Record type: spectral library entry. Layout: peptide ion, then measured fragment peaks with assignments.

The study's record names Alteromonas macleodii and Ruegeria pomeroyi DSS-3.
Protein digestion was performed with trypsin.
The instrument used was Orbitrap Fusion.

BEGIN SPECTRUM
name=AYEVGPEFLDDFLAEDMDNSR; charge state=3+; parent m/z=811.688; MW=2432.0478
#Mass|INTENSITY|Ion
1305.651|74|
1236.550|152|b11+
1197.536|159|
1061.559|163|
1050.441|370|y9+
1039.603|203|
1034.494|80|
1019.548|184|
1012.474|132|
969.480|159|
948.517|273|
939.375|155|
938.357|441|
937.365|999|y8+
866.327|623|y7+
837.423|73|
835.431|384|
774.329|151|
764.396|247|
737.283|676|y6+
665.322|225|
657.424|79|
622.259|453|y5+
583.323|350|
544.346|74|
526.298|314|
520.813|81|
491.221|474|y4+
431.192|129|internal GPEF
401.214|266|
376.193|484|y3+
374.170|151|internal PEF
364.149|469|b3+
326.171|74|
298.139|180|
288.202|617|
284.123|276|internal GPE
262.151|134|y2+
254.150|266|internal VGP
247.074|160|internal DM
235.108|608|b2+
229.118|73|internal EV
227.175|80|
227.102|334|internal PE
217.136|83|
215.139|75|
211.143|232|
209.103|79|
207.113|663|a2+
201.123|150|internal EV-CO
201.087|280|internal AE
200.103|78|
199.181|359|
199.107|141|internal PE-CO
185.128|200|internal LA
183.149|311|
183.112|130|
175.119|450|y1+
173.092|264|internal AE-CO
169.097|163|
159.076|147|
157.133|261|internal LA-CO
155.081|266|internal GP
152.057|122|
END SPECTRUM
Est. probability: 0.99

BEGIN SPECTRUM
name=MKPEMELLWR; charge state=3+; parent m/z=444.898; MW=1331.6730
#Mass|INTENSITY|Ion
1073.530|31|y8+
781.458|104|
774.381|90|
759.432|43|
716.404|97|y5+
698.403|69|y5-H2O+
644.398|91|
587.363|300|y4+
571.281|78|b9-NH3++
563.303|92|
518.296|152|
490.304|40|
487.183|77|internal PEME
484.268|34|
474.279|536|y3+
408.225|47|
405.213|88|
403.229|164|
383.192|75|
373.048|47|
361.197|342|y2+
359.028|999|
358.141|115|internal PEM
347.650|47|
345.051|44|
344.172|88|y2-NH3+
342.996|37|
341.020|39|
327.145|36|
317.218|72|
316.027|40|
297.048|84|
290.145|210|
290.027|33|
288.031|40|
281.132|36|
277.118|35|
276.167|92|
273.119|79|
272.175|39|
267.108|30|
261.088|33|
260.143|34|b2+
258.108|31|
249.098|36|
227.101|168|
225.043|38|
215.138|70|
213.159|39|
201.123|76|
199.107|98|
197.128|40|
187.144|75|
187.071|82|
186.087|38|
185.165|123|
183.149|32|
175.119|725|y1+
171.113|35|
169.133|35|
167.055|260|
159.091|213|imm W
159.077|38|
158.092|107|y1-NH3+
END SPECTRUM
Est. probability: 0.99